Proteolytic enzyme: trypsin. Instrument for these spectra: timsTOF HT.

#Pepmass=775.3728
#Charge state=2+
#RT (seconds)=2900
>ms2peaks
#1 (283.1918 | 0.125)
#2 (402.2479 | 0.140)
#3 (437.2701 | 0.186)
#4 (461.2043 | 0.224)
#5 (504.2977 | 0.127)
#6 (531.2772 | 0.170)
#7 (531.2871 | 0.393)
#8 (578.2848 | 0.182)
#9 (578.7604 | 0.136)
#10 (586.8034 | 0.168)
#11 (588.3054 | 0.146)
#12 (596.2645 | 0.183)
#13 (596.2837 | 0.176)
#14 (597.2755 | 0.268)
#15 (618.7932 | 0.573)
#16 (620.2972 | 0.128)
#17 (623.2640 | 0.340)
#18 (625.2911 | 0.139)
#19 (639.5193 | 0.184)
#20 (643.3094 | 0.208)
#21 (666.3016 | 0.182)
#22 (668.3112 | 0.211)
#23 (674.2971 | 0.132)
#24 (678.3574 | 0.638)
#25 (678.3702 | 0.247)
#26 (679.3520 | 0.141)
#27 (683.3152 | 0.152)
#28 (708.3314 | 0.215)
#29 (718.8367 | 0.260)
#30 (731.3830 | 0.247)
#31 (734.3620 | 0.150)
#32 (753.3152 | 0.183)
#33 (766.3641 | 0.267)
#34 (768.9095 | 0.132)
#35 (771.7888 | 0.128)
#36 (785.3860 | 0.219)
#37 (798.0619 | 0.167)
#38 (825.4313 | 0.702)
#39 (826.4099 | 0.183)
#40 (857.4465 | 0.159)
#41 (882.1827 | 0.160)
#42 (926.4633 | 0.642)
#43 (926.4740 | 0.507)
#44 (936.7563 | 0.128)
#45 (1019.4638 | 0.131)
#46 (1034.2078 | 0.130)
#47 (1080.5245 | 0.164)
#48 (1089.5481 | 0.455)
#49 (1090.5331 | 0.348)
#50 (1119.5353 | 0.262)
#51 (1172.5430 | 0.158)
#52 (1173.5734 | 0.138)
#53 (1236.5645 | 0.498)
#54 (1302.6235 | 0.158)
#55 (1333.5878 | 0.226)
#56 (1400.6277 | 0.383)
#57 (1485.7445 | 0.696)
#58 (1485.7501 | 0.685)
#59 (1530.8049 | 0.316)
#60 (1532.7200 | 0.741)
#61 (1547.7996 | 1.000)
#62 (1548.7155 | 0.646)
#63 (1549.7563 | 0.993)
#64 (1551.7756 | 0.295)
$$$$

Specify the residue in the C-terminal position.
R, that is, arginine.

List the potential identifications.
LAEM[Oxidation]YTFFENLR, near certain, 99%

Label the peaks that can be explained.
402.2479 y3, 461.2043 b4, 531.2871 y4, 618.7932 y9++, 674.2971 y10-H2O++, 678.3574 y5, 683.3152 y10++, 718.8367 y11++, 766.3641 precursor-H2O++, 825.4313 y6, 926.4740 y7, 1019.4638 b8, 1089.5481 y8, 1236.5645 y9

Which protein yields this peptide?
DUF6438 domain-containing protein (D1631_14720, A0A3M7THV2), residues 144 to 155; the same sequence is also encoded elsewhere (other genes: 1).